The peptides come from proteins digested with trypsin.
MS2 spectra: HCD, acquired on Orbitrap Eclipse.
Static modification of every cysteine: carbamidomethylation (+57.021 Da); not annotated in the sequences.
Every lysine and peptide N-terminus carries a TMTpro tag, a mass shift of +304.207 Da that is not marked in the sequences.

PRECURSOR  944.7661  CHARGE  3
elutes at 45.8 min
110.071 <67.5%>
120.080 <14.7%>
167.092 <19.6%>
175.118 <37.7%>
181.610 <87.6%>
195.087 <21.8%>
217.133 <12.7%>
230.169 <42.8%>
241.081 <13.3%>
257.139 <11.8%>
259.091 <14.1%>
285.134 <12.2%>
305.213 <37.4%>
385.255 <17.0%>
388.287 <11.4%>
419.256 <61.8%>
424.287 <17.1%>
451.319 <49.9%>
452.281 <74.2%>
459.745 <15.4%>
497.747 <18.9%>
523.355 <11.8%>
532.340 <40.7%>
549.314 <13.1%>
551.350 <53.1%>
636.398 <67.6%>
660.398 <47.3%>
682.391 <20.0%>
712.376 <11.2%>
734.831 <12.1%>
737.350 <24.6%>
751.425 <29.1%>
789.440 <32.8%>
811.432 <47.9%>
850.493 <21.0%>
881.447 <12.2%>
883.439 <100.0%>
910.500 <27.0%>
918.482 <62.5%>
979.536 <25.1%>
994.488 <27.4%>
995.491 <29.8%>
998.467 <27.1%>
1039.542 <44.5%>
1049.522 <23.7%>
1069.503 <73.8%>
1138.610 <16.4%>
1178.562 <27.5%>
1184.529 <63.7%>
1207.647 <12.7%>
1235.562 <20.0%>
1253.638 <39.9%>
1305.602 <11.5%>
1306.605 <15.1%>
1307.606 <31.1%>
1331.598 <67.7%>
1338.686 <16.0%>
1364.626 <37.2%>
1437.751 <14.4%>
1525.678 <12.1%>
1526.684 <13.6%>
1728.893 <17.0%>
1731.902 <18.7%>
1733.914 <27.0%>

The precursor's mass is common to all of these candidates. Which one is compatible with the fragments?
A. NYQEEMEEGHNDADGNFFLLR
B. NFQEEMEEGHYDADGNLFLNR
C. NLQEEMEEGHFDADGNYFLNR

NLQEEMEEGHFDADGNYFLNR, candidate C. For the b and y ions, the match counts are 2 for A, 3 for B and 19 for C.

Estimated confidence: confident, 99%
Peaks accounted for: y1 at 175.118, y4 at 549.314, y5 at 712.376, y7 at 883.439, y8 at 998.467, y9 at 1069.503, y10 at 1184.529, y11 at 1331.598, y12²⁺ at 734.831, y13 at 1525.678, b1 at 419.256, b2 at 532.340, b3 at 660.398, b4 at 789.440, b5 at 918.482, b6 at 1049.522, b7 at 1178.562, b8 at 1307.606, b9 at 1364.626, int. GH-CO at 167.092, int. GH at 195.087, int. EE-H2O at 241.081, int. HF-CO at 257.139, int. EE at 259.091, int. HF at 285.134, imm(H) at 110.071, imm(F) at 120.080, tag ion at 305.213, y13 13C at 1526.684